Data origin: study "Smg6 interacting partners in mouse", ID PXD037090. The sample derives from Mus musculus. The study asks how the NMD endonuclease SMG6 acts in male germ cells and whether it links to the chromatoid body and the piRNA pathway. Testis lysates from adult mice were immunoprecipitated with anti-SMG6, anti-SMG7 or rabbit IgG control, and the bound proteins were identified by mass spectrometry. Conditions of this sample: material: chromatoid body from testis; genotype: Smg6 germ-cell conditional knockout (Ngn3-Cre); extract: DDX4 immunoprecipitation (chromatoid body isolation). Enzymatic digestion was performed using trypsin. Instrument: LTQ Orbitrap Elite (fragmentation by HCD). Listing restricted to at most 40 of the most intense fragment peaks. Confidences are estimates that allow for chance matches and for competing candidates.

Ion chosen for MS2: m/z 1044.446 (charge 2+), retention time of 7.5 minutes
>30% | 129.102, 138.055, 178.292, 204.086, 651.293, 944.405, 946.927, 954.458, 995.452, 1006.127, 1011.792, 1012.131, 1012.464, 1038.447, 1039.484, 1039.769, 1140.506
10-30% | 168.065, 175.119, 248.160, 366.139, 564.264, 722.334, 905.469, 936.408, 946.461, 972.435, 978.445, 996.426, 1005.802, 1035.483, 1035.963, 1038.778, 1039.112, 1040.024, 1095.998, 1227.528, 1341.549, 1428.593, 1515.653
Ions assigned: 564.264 -> y6, 651.293 -> y7 +S, 722.334 -> y8 +A, 1140.506 -> y12, 1227.528 -> y13 +S, 1428.593 -> y15 +SN, 1515.653 -> y16 +S, 944.405 -> y20 2+, 129.102 -> y1-H2O
Ranking:
1. EAPTSSSSNSTSTEASGGSSEK [0.90]
Mods: none; Chemical formula: C79H130N24O42; Theoretical neutral mass: 2086.8774 Da; Explained intensity: 24%; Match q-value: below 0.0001; Protein match: Zinc finger and BTB domain-containing protein 11 (Zbtb11, G5E8B9); Species: Mus musculus; Neutral mass: 2086.877 Da; Residues the ladder does not order: E1-A2, P3-S6, S8-N9, T11-E14, G17-K22